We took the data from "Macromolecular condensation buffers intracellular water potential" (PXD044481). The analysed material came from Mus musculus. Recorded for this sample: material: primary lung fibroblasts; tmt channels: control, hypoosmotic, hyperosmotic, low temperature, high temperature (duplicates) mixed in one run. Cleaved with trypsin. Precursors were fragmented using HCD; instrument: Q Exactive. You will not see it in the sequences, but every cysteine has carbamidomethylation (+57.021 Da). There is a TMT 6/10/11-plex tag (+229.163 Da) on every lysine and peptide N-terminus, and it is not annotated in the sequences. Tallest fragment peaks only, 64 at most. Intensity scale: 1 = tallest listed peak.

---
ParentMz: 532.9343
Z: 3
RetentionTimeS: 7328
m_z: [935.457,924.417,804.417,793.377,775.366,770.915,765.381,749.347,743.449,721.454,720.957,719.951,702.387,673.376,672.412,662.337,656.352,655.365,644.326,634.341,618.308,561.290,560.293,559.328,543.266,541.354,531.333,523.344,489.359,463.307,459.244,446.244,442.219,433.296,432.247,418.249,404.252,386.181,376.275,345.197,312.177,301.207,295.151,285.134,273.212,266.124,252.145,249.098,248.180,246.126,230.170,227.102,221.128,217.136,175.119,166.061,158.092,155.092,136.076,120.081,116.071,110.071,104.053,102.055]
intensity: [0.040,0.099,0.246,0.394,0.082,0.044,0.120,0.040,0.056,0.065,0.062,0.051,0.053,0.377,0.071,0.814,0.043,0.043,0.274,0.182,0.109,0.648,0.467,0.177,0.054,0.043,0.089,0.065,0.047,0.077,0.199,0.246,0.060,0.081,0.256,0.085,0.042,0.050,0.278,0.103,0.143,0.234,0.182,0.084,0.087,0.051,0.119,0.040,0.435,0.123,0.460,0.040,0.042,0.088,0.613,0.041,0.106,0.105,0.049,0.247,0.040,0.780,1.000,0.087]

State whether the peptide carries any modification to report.
No, nothing to report.

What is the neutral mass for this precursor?
Result 1595.781 Da; calc: (m/z − 1.00728) × 3.

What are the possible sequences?
- AMETMMLTFHR: confident, 99%

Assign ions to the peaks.
imm. M = 104.053; b4 = 662.337; imm. H = 110.071; b3 = 561.290; y1 = 175.119; y4 = 560.293; tag ion = 230.170; b5 = 793.377; y5 = 673.376; b4-18 = 644.326; b2 = 432.247; imm. F = 120.081; y6 = 804.417; b1 = 301.207; y3 = 459.244; a4 = 634.341; y2-17 = 295.151; y2 = 312.177; a5 = 765.381; y1-17 = 158.092; b6 = 924.417; imm. E = 102.055; a1 = 273.212; internal-FH = 285.134; b5-18 = 775.366; y3-17 = 442.219; y4-17 = 543.266; internal-TFH = 386.181; y5-18 = 655.365; y5-17 = 656.352; a2 = 404.252; y7 = 935.457

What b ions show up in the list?
b1, b2, b3, b4, b5 and b6.